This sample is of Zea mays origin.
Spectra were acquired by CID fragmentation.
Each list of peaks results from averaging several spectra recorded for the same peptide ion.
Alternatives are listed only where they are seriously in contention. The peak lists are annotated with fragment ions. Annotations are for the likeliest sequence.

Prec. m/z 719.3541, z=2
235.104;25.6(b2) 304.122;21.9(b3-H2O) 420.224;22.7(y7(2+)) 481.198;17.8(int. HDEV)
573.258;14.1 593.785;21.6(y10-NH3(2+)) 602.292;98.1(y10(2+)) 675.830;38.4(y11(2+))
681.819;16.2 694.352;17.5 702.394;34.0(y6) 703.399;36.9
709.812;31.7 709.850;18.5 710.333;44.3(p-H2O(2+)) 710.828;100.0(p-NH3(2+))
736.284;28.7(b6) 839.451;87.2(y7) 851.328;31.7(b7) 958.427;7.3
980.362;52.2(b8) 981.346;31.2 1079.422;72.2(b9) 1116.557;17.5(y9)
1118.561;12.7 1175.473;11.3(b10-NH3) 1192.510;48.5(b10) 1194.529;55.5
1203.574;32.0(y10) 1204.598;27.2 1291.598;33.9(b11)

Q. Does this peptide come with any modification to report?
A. No modification to report.

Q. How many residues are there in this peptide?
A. A total of 12 residues.

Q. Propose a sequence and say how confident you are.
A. SFSNYHDEVLVK, high